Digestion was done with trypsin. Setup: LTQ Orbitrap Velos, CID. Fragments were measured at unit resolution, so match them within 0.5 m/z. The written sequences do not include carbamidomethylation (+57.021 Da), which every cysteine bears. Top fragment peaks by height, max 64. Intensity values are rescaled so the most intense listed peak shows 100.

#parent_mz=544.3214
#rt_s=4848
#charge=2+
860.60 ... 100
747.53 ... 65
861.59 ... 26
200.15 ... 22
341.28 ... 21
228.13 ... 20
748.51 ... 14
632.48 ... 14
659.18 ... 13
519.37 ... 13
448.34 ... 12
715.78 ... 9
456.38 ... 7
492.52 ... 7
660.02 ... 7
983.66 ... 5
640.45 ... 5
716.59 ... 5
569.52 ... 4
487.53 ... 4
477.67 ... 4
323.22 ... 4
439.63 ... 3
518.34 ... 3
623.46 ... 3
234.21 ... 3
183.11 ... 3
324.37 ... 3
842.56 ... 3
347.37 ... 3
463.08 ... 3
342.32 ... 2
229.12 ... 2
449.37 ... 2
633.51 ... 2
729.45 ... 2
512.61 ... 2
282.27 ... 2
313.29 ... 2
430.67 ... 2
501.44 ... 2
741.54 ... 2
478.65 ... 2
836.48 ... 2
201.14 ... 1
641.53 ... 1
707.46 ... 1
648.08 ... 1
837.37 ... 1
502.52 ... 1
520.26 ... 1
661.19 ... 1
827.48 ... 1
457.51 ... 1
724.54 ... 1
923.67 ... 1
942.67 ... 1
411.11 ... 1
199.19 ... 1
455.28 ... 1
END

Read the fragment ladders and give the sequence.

Converting the precursor at m/z 544.3214 (2+) to neutral mass gives 1086.628 Da.

Start at 19.018 (water plus a proton) and follow the y series from the C-terminus:
y2 234.21: +215.19 = maybe K/Q + S, or N + T; order not shown
y3 347.37: +113.16 = L/I
y4 448.34: +100.97 = T
y5 519.37: +71.03 = A
y6 632.48: +113.11 = L/I
y7 747.53: +115.05 = D
y8 860.60: +113.07 = L/I
Step from the final y ion to the whole peptide (MH+): 227.04 = maybe A + R, or K/Q + V, or L/I + N; order not shown

b ladder (N-terminus first), start = proton (1.007):
b2 228.13: +227.12 = maybe A + R, or K/Q + V, or L/I + N; order not shown
b3 341.28: +113.15 = L/I
b4 456.38: +115.10 = D
b5 569.52: +113.14 = L/I
b6 640.45: +70.93 = A

That gives [227.12 Da]LDLATL[215.19 Da]; these steps do not settle the rest. Leu and Ile weigh the same, so both are written L.

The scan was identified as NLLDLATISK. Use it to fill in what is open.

227.12: NL, 227.127 by calculation
215.19: SK, 215.127 by calculation
Peptide mass: 1086.628 Da (calculated).

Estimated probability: 0.99
Fragment ions: y2+ 234.21 | y3+ 347.37 | y4+ 448.34 | y5+ 519.37 | y6+ 632.48 | y7+ 747.53 | y8+ 860.60 | y9++ 487.53 | b2+ 228.13 | b3+ 341.28 | b4+ 456.38 | b5+ 569.52 | b6+ 640.45 | y8-H2O+ 842.56 | b3-H2O+ 323.22 | b6-NH3+ 623.46 | a2+ 200.15 | y4+ M+1 449.37 | b4+ M+1 457.51 | y5+ M+1 520.26 | y6+ M+1 633.51 | b6+ M+1 641.53 | y7+ M+1 748.51 | y8+ M+1 861.59